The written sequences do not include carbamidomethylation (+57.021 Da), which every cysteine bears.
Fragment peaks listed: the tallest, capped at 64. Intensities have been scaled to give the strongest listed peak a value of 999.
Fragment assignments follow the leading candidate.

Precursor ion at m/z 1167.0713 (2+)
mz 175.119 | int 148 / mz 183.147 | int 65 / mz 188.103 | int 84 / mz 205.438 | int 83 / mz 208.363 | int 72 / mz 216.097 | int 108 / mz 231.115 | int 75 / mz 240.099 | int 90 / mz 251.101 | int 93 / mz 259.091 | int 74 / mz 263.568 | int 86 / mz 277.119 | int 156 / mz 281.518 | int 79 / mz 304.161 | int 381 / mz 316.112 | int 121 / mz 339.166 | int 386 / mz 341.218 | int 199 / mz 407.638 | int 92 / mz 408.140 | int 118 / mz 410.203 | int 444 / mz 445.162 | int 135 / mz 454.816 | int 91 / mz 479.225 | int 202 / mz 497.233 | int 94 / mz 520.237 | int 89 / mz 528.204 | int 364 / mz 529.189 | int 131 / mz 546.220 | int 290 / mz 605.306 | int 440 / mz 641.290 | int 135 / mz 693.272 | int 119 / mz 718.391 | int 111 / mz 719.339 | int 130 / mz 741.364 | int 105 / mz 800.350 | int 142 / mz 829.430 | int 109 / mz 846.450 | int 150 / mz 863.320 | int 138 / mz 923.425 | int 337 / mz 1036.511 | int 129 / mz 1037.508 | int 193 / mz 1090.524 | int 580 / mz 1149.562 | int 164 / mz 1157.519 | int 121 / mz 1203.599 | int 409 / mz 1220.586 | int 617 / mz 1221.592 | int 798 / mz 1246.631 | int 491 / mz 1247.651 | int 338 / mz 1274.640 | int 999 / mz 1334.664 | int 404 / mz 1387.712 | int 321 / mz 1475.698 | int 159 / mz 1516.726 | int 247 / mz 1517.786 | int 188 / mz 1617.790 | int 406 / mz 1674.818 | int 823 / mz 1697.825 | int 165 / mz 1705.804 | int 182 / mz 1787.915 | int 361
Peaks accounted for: y5 = 605.306, y6 = 718.391, y7 = 846.450, y9 = 1090.524, y10 = 1203.599, y11 = 1274.640, y12 = 1387.712, y14 = 1617.790, y15 = 1674.818, y16 = 1787.915, b2 = 216.097, b4 = 445.162, b5 = 546.220, y7-NH3 = 829.430, b5-H2O = 528.204, b5-NH3 = 529.189, b6-H2O = 641.290, b8-NH3 = 800.350, a2 = 188.103
Call: NTDNTLGTEIAIEDQICQGLK
Certainty: almost certain, 99%
Mods: only the fixed ones | Elemental formula: C96H161N27O38S | Monoisotopic mass: 2332.1217 Da | Bond coverage: 12 of 20

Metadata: Sample origin: Homo sapiens. Experimental condition: run type: fraction series; strain: Hep3B; material: cells; health: hepatocellular carcinoma; method: Q Exactive, data-dependent LC-MS/MS; fraction: fraction 2. Fragmentation method: HCD.